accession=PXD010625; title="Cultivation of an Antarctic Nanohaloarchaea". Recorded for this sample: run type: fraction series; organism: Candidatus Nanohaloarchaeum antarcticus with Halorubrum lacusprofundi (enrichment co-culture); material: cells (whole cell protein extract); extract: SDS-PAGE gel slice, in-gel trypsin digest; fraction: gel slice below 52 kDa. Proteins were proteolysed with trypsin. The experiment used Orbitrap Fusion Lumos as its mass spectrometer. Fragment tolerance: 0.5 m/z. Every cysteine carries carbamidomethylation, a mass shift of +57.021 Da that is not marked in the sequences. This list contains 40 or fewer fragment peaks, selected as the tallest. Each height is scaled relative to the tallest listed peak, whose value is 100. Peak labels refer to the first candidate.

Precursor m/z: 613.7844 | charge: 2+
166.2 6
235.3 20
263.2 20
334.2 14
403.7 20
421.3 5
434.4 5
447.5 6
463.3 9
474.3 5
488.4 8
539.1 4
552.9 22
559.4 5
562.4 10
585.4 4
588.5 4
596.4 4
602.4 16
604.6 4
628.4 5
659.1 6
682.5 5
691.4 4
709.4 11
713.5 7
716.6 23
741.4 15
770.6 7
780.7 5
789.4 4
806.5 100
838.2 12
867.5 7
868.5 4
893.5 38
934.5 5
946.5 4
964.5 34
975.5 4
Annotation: a2 at 235.3, b2 at 263.2, b3 at 334.2, y7++ at 403.7, b4 at 421.3, y8++ at 447.5, y4 at 463.3, y5 at 562.4, y6-H2O at 691.4, y6 at 709.4, y7-NH3 at 789.4, y7 at 806.5, y8 at 893.5, y9-H2O at 946.5, y9 at 964.5
Sequence: DFASPFVCGAR
How sure: 0.99
Molecular formula: C54H79N15O16S
Calculated mass: 1225.5550 Da
Precursor error: -0.6 ppm
Share of listed intensity explained: 61%
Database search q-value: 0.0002
Order not shown by the fragments: D1-F2, C8-R11